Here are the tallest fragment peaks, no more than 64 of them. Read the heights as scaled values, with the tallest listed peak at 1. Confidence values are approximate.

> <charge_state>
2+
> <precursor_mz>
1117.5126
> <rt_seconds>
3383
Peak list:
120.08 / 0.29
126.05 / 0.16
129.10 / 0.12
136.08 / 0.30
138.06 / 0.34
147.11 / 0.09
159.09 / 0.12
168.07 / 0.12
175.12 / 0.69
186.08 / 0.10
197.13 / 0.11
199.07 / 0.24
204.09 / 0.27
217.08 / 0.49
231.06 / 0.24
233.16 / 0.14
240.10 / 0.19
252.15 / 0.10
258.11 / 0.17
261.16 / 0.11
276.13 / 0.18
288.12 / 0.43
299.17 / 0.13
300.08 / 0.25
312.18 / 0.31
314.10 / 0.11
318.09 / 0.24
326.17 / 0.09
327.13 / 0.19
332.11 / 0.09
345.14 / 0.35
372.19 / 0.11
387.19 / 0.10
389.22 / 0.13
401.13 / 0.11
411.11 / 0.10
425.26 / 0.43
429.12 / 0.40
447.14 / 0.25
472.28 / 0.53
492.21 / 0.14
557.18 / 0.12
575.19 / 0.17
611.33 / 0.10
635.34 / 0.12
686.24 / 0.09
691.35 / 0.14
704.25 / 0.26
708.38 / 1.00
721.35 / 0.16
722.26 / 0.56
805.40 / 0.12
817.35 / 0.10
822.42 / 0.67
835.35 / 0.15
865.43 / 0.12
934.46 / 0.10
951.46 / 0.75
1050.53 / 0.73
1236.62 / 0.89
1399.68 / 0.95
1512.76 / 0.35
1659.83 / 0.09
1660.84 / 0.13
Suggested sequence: DDSEQFIYWVENPGEIHR
Match probability: 0.99
Formula: C100H140N26O33
Calculated monoisotopic mass: 2233.0076 Da
Error: +1.4 ppm
Cleavages seen: 15 of 17
Protein's organism: Mus musculus
Residues whose order the peaks leave open: G14-E15
Identified fragments: [(120.08, "immonium F"), (136.08, "immonium Y"), (159.09, "immonium W"), (175.12, "y1+"), (199.07, "internal-SE-H2O"), (217.08, "internal-SE"), (231.06, "b2+"), (233.16, "internal-FI-CO"), (240.10, "internal-EQ-H2O"), (258.11, "internal-EQ"), (261.16, "internal-FI"), (276.13, "internal-QF"), (300.08, "b3-H2O+"), (312.18, "y2+"), (314.10, "internal-DSE-H2O"), (318.09, "b3+"), (327.13, "internal-SEQ-H2O"), (332.11, "internal-DSE"), (345.14, "internal-SEQ"), (389.22, "internal-QFI"), (425.26, "y3+"), (429.12, "b4-H2O+"), (447.14, "b4+"), (492.21, "internal-SEQF"), (557.18, "b5-H2O+"), (575.19, "b5+"), (611.33, "y5+"), (691.35, "y6-NH3+"), (704.25, "b6-H2O+"), (708.38, "y6+"), (722.26, "b6+"), (805.40, "y7-NH3+"), (822.42, "y7+"), (835.35, "b7+"), (951.46, "y8+"), (1050.53, "y9+"), (1236.62, "y10+"), (1399.68, "y11+"), (1512.76, "y12+"), (1659.83, "y13+"), (1660.84, "y13+ isotope")]

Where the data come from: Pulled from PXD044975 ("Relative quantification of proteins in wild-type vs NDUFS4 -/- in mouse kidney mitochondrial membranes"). The material is from Mus musculus. Sample details: material: kidney mitochondrial membranes; genotype: wild type; health: healthy; time: age 4-5 weeks. Digest: trypsin. Precursors were fragmented using HCD; instrument: Q Exactive HF.